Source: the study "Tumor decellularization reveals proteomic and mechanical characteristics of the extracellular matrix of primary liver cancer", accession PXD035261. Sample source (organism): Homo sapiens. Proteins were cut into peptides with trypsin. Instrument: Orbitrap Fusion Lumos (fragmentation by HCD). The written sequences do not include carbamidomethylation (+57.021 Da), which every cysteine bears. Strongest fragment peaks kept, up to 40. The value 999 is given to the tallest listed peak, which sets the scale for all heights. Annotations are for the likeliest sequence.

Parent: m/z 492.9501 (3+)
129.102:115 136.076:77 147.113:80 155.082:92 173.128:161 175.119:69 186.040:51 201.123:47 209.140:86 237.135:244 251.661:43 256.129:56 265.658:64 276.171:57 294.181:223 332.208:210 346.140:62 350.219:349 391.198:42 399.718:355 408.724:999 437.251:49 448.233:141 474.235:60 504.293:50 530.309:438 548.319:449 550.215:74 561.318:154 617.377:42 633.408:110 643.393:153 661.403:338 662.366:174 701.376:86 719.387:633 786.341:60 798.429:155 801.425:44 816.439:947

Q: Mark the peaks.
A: 175.119 is y1 +R | 448.233 is y3 +CL | 561.318 is y4 +L | 662.366 is y5 +T | 719.387 is y6 +G | 816.439 is y7 +P | 408.724 is y7^2+ | 237.135 is b2 +HV | 350.219 is b3 +L | 548.319 is b5 +PT | 661.403 is b6 +L | 701.376 is y6-H2O | 798.429 is y7-H2O | 399.718 is y7-H2O^2+ | 332.208 is b3-H2O | 530.309 is b5-H2O | 265.658 is b5-H2O^2+ | 643.393 is b6-H2O | 209.140 is a2 | 633.408 is a6 | 155.082 is int. PG | 256.129 is int. PGT

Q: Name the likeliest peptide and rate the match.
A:
  HVLPTLPGTLCLR, 99%

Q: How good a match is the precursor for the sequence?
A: The expected m/z is 492.9500, making the error +0.1 ppm.